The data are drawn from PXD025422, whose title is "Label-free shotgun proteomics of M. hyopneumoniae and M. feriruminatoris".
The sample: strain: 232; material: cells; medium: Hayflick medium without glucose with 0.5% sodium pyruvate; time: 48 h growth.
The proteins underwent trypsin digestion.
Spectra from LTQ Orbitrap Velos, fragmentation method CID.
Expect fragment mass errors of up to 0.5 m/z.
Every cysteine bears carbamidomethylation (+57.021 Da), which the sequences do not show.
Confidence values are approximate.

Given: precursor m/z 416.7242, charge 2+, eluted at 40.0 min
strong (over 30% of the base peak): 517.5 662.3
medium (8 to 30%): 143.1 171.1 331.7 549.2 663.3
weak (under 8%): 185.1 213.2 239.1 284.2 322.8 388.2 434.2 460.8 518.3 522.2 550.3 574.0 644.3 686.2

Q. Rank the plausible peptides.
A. GILDSAEK
Est. probability: 99%

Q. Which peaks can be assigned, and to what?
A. y(4) (434.2) | y(5) (549.2) | y(6) (662.3) | y(6)(2+) (331.7) | b(2) (171.1) | b(3) (284.2) | b(7) (686.2) | y(6)-H2O (644.3) | a(2) (143.1) | y(5) iso1 (550.3) | y(6) iso1 (663.3)

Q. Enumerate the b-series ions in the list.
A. b2, b3 and b7.

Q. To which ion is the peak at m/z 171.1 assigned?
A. At m/z 171.1: b(2), corresponding to the first 2 residues (GI), charge 1+.

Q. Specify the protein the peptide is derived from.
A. Pyruvate dehydrogenase E1 component subunit alpha (pdhA, Q601D7, Mesomycoplasma hyopneumoniae), residues 311 to 318.

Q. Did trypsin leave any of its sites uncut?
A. No site was missed.